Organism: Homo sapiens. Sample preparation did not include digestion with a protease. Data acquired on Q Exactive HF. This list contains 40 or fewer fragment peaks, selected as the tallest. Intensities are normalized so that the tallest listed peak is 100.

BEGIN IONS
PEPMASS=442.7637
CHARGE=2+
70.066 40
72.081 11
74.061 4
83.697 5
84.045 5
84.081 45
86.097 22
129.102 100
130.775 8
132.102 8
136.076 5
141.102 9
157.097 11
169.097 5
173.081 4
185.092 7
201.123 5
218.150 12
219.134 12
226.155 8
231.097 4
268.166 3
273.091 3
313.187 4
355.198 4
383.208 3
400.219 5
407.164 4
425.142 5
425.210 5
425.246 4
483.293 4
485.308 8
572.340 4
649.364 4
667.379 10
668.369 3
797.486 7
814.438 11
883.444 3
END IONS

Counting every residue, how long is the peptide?
Length: 9 residues.

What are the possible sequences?
1. SPKSPGLKA (0.99)

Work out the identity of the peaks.
70.066 -> imm(P); 84.081 -> imm(K-NH3); 86.097 -> imm(L/I); 157.097 -> a2; 185.092 -> b2; 201.123 -> y2-NH3; 218.150 -> y2; 268.166 -> int. PGL; 313.187 -> b3; 355.198 -> int. SPGL; 400.219 -> b4; 485.308 -> y5; 572.340 -> y6; 649.364 -> b7-H2O; 667.379 -> b7; 797.486 -> y8

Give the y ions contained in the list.
y2, y5, y6 and y8.

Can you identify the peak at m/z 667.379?
m/z 667.379 corresponds to b7, i.e. the first 7 residues (SPKSPGL), charge 1+.